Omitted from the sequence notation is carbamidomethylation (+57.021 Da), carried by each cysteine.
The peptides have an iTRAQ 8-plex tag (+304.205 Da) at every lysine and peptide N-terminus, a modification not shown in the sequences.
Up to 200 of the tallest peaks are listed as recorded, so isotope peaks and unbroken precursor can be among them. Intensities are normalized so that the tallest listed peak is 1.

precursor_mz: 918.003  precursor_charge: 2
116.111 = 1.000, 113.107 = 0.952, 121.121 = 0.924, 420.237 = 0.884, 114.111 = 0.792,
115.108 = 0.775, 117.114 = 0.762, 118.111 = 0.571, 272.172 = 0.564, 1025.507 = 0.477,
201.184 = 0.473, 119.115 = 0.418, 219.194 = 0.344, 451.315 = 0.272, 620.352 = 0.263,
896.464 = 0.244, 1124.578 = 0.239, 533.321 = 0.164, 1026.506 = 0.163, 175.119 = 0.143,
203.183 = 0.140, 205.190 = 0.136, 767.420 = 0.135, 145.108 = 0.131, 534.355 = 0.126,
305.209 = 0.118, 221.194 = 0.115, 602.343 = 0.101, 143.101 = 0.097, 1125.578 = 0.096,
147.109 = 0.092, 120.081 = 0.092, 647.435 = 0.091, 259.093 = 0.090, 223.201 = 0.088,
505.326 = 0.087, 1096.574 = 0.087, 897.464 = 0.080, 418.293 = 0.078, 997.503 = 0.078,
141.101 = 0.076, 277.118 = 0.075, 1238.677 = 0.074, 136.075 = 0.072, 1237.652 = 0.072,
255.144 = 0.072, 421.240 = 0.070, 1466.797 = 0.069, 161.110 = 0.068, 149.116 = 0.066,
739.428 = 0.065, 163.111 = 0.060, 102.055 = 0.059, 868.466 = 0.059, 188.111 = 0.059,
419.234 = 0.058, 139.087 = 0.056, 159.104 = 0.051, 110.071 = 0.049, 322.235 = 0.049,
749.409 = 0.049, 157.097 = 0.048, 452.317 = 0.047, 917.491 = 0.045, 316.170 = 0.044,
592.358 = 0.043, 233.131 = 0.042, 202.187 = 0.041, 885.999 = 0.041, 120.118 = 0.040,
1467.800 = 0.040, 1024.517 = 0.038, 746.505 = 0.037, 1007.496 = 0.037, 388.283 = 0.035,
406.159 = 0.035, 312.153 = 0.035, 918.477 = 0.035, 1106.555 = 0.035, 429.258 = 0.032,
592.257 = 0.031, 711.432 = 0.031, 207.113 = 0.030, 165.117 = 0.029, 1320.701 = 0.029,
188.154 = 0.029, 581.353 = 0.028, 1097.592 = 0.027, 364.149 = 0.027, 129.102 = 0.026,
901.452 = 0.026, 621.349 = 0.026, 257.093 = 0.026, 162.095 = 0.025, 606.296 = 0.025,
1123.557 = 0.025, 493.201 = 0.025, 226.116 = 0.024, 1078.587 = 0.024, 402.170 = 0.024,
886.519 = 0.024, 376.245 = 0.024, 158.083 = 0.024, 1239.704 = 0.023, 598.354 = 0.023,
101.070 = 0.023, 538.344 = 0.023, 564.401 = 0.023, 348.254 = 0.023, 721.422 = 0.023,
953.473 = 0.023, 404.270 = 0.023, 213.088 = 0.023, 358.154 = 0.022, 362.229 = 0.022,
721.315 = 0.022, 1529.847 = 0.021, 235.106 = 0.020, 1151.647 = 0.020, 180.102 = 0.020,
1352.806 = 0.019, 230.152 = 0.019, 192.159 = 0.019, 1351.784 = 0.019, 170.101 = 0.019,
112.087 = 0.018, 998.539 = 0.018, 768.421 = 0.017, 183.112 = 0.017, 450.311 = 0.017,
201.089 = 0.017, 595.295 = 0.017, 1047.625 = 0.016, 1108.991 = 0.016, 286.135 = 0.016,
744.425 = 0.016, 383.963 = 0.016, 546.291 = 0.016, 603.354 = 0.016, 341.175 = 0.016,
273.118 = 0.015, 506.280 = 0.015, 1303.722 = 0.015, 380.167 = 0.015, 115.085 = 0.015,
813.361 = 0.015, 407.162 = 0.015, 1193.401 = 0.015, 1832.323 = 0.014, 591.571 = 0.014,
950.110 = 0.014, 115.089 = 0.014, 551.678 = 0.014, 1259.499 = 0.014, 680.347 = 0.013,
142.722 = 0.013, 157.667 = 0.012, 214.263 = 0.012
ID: DLSFQ(deam)EVLM(ox)K (99%)
Chemical formula: C68[13C]14H135N17[15N]2O25S
Share of listed intensity explained: 66%
From protein: Peptidase C14 caspase domain-containing protein (PTTT1_LOCUS21408, A0A8J9T2N6)
Residues: 68-77
Fragment matches: tag reporter at 116.111 | tag reporter at 113.107 | tag reporter at 121.121 | b1 at 420.237 | tag reporter at 114.111 | tag reporter at 115.108 | tag reporter at 117.114 | tag reporter at 118.111 | b6 at 1025.507 | tag reporter at 119.115 | y1 at 451.315 | b3 at 620.352 | b5 at 896.464 | b7 at 1124.578 | b2 at 533.321 | b6 M+1 at 1026.506 | b4 at 767.420 | y2-CH4SO at 534.355 | intact tag at 305.209 | b3-H2O at 602.343 | b7 M+1 at 1125.578 | y3-CH4SO at 647.435 | a2 at 505.326 | a7 at 1096.574 | b5 M+1 at 897.464 | a6 at 997.503 | b8 at 1237.652 | b1 M+1 at 421.240 | a4 at 739.428 | imm. E at 102.055 | a5 at 868.466 | b4-H2O at 749.409 | y1 M+1 at 452.317 | a3 at 592.358 | precursor-CH4SO 2+ at 885.999 | tag reporter at 120.118 | y4-CH4SO at 746.505 | b6-H2O at 1007.496 | int FQ(deam)E at 406.159 | b7-H2O at 1106.555 | y3 at 711.432 | int SFQ(deam) at 364.149 | y2 at 598.354 | b4 M+1 at 768.421 | int FQ(deam)E M+1 at 407.162

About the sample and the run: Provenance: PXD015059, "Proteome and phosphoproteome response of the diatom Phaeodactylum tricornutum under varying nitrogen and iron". Sample: Phaeodactylum tricornutum. Conditions of this sample: material: cells. The proteins underwent trypsin digestion. The mass spectrometer was LTQ Orbitrap Velos.